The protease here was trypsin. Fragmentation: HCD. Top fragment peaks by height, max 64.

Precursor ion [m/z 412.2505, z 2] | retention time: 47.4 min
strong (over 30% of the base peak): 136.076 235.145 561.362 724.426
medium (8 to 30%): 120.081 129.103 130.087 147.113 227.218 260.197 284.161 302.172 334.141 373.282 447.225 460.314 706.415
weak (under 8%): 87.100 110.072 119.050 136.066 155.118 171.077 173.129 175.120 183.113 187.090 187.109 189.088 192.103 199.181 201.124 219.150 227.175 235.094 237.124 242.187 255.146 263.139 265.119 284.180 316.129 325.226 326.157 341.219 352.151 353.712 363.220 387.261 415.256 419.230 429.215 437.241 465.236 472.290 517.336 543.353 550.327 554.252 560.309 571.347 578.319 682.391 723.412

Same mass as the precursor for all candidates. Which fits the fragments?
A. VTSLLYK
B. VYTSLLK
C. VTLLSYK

Option B. Matched b and y ions by option: 3 for A, 7 for B and 3 for C.

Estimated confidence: 0.99
What each peak is:
- 129.103: y1-H2O
- 130.087: y1-NH3
- 136.076: immonium Y
- 147.113: y1
- 171.077: internal TS-H2O
- 173.129: internal SL-CO
- 183.113: internal SL-H2O
- 189.088: internal TS
- 199.181: internal LL-CO
- 201.124: internal SL
- 227.175: internal LL
- 235.145: a2
- 237.124: internal YT-CO
- 242.187: y2-H2O
- 260.197: y2
- 263.139: b2
- 265.119: internal YT
- 284.161: internal TSL-H2O
- 302.172: internal TSL
- 334.141: internal YTS-H2O
- 352.151: internal YTS
- 353.712: y6-H2O^2
- 373.282: y3
- 415.256: internal TSLL
- 460.314: y4
- 465.236: internal YTSL
- 543.353: y5-H2O
- 561.362: y5
- 706.415: y6-H2O
- 724.426: y6